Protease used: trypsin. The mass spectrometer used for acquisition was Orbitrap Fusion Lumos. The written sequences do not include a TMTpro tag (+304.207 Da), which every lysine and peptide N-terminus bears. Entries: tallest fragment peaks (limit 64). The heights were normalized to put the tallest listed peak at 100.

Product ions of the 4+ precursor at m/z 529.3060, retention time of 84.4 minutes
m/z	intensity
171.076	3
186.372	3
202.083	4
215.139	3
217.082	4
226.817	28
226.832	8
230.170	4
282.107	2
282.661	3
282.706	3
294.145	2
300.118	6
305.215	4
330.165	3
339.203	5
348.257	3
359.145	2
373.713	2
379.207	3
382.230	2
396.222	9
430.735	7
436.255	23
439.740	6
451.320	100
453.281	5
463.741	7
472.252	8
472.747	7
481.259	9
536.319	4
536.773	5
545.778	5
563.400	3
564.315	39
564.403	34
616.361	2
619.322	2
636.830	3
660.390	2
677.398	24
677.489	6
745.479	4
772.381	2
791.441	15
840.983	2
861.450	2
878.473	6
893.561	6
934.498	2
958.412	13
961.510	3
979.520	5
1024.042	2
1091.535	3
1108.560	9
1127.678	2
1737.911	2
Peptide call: MQLNSTEISELIK
Assignment confidence: 99%
Modified residues: only the fixed ones
Formula: C80[13C]14H162N18[15N]4O29S
Theoretical neutral mass: 2113.1950 Da
Precursor mass error: -0.0 ppm
Explained intensity: 61%
Backbone bonds with an ion: 11 of 12
Order taken from the database: S9-E10
Peak annotations:
451.320  y1
564.315  b2
564.403  y2
677.398  b3
436.255  b1
791.441  b4
1108.560  b7
893.561  y5
677.489  y3
878.473  b5
979.520  b6
217.082  internal SE
202.083  internal NS
536.319  a2
305.215  tag ion
1091.535  b7-NH3
961.510  b6-H2O
282.706  y2 2+
330.165  internal EIS
861.450  b5-NH3